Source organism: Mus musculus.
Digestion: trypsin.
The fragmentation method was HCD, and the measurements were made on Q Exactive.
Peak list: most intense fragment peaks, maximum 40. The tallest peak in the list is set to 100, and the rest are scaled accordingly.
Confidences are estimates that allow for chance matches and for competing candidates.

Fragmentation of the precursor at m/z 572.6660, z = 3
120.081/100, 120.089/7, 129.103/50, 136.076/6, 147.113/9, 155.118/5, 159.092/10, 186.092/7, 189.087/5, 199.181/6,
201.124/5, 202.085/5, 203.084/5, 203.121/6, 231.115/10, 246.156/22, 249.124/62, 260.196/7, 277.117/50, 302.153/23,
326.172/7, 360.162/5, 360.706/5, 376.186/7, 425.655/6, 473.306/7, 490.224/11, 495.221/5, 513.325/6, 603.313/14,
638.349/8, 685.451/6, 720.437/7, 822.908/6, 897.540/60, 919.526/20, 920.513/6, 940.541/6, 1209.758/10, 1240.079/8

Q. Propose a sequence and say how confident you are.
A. FEVMALKPDLVNVIK (prob. 0.99)

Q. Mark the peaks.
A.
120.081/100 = Imm-F, 120.089/7 = ?, 129.103/50 = y1-H2O, 136.076/6 = ?, 147.113/9 = y1, 155.118/5 = ?, 159.092/10 = ?, 186.092/7 = ?, 189.087/5 = ?, 199.181/6 = ?,
201.124/5 = ?, 202.085/5 = ?, 203.084/5 = internal-MA, 203.121/6 = internal-VM-CO, 231.115/10 = internal-VM, 246.156/22 = ?, 249.124/62 = a2, 260.196/7 = y2, 277.117/50 = b2, 302.153/23 = internal-VMA,
326.172/7 = internal-PDL, 360.162/5 = ?, 360.706/5 = ?, 376.186/7 = b3, 425.655/6 = ?, 473.306/7 = y4, 490.224/11 = ?, 495.221/5 = ?, 513.325/6 = y9^2+, 603.313/14 = ?,
638.349/8 = internal-PDLVNV, 685.451/6 = y6, 720.437/7 = y13^2+, 822.908/6 = ?, 897.540/60 = y8, 919.526/20 = ?, 920.513/6 = ?, 940.541/6 = ?, 1209.758/10 = y11, 1240.079/8 = ?

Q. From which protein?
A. DNA polymerase alpha catalytic subunit (Pola1, P33609), residues 520 to 534.